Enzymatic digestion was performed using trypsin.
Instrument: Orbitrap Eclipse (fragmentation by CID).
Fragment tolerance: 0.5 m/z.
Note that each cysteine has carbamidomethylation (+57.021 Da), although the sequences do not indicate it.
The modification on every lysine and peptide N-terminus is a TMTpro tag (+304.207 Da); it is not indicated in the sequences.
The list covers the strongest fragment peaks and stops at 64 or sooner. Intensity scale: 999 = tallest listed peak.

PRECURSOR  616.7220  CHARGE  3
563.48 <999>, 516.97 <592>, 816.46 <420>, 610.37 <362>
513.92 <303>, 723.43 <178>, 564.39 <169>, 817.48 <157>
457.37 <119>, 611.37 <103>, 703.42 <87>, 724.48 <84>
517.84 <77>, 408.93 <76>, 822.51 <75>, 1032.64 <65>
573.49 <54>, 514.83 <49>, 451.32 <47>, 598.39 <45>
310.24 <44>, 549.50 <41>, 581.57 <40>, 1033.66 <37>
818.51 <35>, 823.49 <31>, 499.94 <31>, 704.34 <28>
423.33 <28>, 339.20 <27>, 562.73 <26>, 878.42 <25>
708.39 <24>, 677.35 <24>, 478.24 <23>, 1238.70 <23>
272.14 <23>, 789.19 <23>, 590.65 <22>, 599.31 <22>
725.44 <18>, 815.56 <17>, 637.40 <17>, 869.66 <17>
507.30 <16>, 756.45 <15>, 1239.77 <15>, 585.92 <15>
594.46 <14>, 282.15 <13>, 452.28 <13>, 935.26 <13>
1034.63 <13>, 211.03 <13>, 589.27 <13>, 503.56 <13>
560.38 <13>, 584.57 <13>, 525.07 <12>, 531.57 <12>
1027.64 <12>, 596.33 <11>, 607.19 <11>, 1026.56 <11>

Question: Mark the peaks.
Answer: y_2 = 272.14, y_5 = 610.37, y_6 = 723.43, y_7 = 822.51, y_9 = 1032.64, y_9++ = 516.97, y_10++ = 573.49, b_2 = 507.30, b_4 = 703.42, b_5 = 816.46, b_6++ = 457.37, b_7++ = 513.92, b_8++ = 563.48, b_9 = 1238.70, b_12++ = 789.19, y_5 iso1 = 611.37, b_4 iso1 = 704.34, y_6 iso1 = 724.48, b_5 iso1 = 817.48, y_7 iso1 = 823.49, y_9 iso1 = 1033.66, b_9 iso1 = 1239.77

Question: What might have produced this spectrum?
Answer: MAPVLPLVLPLQPR
How sure: 99%
Not ruled out: none close

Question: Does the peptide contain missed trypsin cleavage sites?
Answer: No, none.